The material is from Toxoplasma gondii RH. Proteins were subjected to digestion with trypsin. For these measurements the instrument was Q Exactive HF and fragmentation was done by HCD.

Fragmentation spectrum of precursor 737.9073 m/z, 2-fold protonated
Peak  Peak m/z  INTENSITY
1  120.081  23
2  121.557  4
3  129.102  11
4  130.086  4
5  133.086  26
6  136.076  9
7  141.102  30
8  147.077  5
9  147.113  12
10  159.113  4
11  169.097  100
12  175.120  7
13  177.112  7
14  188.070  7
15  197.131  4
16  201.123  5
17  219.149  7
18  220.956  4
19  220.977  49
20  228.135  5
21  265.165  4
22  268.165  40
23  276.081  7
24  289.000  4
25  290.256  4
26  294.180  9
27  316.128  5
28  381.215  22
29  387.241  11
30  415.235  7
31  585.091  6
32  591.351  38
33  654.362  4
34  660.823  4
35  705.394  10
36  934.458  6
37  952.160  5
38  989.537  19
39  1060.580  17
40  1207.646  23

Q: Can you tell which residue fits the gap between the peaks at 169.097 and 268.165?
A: Difference 99.068, in line with valine (V) (residue mass 99.068).

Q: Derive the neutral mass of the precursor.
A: That works out to 1473.800 Da: (m/z − 1.00728) × 2.

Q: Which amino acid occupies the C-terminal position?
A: Lysine, symbol K.

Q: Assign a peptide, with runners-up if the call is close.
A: PAVFAGNLNPISFK
Estimated confidence: confident, 99%

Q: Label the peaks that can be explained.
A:
b2	169.097
b3	268.165
y5	591.351
a2	141.102
immonium F	120.081
y11	1207.646
y3	381.215
y9	989.537
y10	1060.580
y1	147.113
a4	387.241
y1-H2O	129.102
y6	705.394
y2	294.180
b4	415.235
internal NL	228.135
internal IS	201.123
y1-NH3	130.086

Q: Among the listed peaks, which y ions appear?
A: y1, y2, y3, y5, y6, y9, y10 and y11.

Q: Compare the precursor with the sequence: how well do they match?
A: With a calculated m/z of 737.9063, the error comes to +1.4 ppm.

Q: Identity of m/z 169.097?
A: The peak at m/z 169.097 comes from b2, that is, the first 2 residues (PA), charge 1+.

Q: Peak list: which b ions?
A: b2, b3 and b4.